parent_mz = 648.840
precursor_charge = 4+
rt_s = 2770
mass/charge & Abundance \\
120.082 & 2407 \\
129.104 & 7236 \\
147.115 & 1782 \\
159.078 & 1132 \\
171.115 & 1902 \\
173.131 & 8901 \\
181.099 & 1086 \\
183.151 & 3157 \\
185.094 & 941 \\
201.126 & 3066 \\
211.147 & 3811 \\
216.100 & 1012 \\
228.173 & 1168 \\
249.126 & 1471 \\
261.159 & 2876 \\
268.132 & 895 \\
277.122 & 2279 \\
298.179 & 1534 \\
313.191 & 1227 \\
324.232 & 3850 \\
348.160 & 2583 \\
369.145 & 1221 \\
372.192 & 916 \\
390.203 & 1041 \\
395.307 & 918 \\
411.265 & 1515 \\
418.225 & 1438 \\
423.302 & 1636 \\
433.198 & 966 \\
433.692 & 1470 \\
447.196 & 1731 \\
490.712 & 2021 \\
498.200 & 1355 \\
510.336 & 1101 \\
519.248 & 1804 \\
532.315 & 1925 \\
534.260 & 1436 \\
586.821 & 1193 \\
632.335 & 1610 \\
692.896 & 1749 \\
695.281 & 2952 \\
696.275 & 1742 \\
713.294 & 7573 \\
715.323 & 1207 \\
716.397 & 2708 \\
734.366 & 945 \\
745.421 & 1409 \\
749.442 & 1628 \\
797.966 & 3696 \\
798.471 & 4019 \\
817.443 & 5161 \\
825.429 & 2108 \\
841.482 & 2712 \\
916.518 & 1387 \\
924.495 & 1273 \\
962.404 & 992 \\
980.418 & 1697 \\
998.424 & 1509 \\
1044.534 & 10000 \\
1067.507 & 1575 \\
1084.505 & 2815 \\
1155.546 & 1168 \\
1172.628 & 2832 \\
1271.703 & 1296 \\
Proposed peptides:
  TGSDHTNPTSPLLVKPSDLLEENK [confident]
Mods: none
Formula: C111H182N30O41
Calculated monoisotopic mass: 2591.3079 Da
Matched intensity: 61%
Cleavages seen: 16 of 23
From protein: RalBP1-associated Eps domain-containing protein 1 (REPS1, Q96D71)
Organism: Homo sapiens
What each peak is: 129.104: y(1)-18 | 147.115: y(1) | 159.078: b(2) | 183.151: internal PL-28 | 185.094: internal SP | 211.147: internal PL | 216.100: internal TN | 228.173: internal VK | 261.159: y(2) | 298.179: internal SPL | 313.191: internal KPS | 324.232: internal PLL | 372.192: y(3)-18 | 390.203: y(3) | 411.265: internal SPLL | 423.302: internal PLLV | 447.196: b(9)-18^2 | 490.712: b(10)-18^2 | 498.200: b(5) | 519.248: y(4) | 532.315: y(14)^3 | 586.821: y(10)^2 | 632.335: y(5) | 692.896: y(12)^2 | 695.281: b(7)-18 | 713.294: b(7) | 745.421: y(6) | 749.442: y(13)^2 | 797.966: y(14)^2 | 798.471: y(14)^2+i | 841.482: y(15)^2 | 980.418: b(10)-18 | 998.424: b(10) | 1044.534: y(9) | 1172.628: y(10) | 1271.703: y(11)

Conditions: The sample was obtained from Homo sapiens. Digestion enzyme: trypsin. The fragments were produced by HCD.